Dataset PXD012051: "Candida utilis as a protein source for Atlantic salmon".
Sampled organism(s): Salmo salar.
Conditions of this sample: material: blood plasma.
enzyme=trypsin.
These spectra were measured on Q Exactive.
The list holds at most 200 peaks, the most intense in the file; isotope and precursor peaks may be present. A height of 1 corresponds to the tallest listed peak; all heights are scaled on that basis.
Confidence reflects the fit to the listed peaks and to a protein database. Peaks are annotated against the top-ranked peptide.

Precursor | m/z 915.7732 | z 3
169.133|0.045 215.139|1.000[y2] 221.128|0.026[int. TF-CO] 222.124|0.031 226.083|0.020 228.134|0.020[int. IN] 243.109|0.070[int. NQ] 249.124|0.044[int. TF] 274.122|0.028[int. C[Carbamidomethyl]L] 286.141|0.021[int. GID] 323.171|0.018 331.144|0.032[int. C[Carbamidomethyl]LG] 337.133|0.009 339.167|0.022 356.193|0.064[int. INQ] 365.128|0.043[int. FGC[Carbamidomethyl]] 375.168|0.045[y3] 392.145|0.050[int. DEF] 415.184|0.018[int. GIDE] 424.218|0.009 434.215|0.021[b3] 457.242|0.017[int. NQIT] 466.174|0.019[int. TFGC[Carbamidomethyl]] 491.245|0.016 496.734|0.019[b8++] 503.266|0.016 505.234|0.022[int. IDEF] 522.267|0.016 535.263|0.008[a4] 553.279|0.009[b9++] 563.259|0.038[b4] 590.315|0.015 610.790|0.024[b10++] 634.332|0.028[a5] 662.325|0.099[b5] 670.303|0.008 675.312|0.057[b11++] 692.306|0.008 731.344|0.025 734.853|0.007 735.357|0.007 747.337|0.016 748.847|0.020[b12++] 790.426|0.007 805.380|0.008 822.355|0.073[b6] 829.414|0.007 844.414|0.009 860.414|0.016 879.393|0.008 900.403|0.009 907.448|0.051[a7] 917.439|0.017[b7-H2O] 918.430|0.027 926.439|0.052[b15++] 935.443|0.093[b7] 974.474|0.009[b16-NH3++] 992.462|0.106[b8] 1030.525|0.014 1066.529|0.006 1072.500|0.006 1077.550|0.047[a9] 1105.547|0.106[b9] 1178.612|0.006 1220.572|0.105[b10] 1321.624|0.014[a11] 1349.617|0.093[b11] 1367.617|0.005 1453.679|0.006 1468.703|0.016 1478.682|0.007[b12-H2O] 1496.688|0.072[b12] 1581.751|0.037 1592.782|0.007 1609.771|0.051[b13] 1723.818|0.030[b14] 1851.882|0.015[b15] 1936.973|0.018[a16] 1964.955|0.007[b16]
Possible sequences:
- NYREVC[Carbamidomethyl]LGIDEFINQITTFGC[Carbamidomethyl]PV (confidence 99%)
Theoretical neutral mass: 2744.2938 Da
Explained intensity: 85%
Bond coverage: 16 of 22
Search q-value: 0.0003
Precursor neutral mass: 2744.298 Da